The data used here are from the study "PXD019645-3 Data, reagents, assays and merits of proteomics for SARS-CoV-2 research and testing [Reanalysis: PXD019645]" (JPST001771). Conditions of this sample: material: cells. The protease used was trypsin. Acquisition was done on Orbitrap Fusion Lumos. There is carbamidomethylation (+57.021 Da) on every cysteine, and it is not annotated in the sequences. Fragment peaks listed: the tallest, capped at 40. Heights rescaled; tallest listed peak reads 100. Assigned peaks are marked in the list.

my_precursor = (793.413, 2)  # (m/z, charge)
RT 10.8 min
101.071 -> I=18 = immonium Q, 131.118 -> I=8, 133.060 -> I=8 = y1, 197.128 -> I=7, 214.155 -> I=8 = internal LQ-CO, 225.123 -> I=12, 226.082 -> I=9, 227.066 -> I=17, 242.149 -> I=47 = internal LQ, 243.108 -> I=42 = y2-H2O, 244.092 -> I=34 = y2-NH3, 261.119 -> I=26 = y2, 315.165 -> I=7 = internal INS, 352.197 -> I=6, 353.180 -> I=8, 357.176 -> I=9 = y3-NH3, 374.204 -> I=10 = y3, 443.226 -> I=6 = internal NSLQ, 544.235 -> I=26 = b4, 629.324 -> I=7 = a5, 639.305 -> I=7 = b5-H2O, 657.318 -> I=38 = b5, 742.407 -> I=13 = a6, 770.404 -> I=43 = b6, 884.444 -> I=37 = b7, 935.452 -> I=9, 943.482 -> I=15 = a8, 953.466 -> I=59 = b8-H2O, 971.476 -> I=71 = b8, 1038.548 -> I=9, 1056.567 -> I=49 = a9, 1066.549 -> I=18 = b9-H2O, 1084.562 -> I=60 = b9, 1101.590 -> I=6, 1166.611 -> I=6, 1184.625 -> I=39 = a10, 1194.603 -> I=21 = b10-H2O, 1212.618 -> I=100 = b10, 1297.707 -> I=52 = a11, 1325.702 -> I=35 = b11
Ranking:
* EREEIINSLQLQN (confidence 99%)
Modifications: none
Formula: C66H112N20O25
Monoisotopic mass: 1584.8107 Da
Bond coverage: 9 of 12
Observed mass: 1584.811 Da
Order taken from the database: E1-E4